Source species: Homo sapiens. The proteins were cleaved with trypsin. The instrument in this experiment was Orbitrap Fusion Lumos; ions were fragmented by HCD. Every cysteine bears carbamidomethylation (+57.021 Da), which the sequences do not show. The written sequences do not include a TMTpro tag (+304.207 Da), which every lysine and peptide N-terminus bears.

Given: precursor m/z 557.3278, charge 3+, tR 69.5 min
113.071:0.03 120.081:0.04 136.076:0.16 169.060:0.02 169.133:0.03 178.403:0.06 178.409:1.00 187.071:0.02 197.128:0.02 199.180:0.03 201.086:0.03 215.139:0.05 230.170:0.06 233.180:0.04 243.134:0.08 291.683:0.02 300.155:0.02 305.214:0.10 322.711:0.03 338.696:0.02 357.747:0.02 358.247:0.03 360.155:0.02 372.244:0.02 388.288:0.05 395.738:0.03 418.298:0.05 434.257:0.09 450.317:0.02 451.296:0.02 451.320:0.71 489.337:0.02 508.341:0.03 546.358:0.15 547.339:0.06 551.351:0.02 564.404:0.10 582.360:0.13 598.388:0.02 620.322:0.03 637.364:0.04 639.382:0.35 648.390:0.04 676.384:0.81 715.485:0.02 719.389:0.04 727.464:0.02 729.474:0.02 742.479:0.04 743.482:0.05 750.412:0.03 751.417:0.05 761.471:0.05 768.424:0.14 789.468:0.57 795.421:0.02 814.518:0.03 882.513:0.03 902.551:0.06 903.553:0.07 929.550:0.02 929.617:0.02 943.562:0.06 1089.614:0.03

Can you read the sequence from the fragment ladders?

The precursor has m/z 557.3278 and charge 3+, which gives a neutral mass of 1668.962 Da.

With water plus a proton (19.018) as the starting point, the y ladder from the C-terminus reads:
y1 451.320: +432.302 = K(+304.21)
y2 582.360: +131.040 = M
y3 639.382: +57.022 = G
y4 768.424: +129.042 = E
Gap between the last y ion and the whole peptide (MH+): 901.54 = unidentified residues

For the b series, read from the N-terminus and start from a proton (1.007):
b1 434.257: +433.250 = E with the terminal +304.21
b2 547.339: +113.082 = L/I
b3 676.384: +129.045 = E
b4 789.468: +113.084 = L/I
b5 902.551: +113.083 = L/I

The matched peptide reads ELEIIEGMK and has a calculated mass of 1668.962 Da. The masses do not tell L from I, so that choice is not read from the ladders.

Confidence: high
Peaks accounted for: b3 at 676.38, y1 at 451.32, b4 at 789.47, y3 at 639.38, y4 at 768.42, y2 at 582.36, tag ion at 305.21, b1 at 434.26, internal LE at 243.13, b2 at 547.34, b5 at 902.55, a4 at 761.47, internal LE-CO at 215.14, a3 at 648.39, y4-H2O at 750.41, y2++ at 291.68, internal IEG at 300.16, internal EG-H2O at 169.06, internal EG at 187.07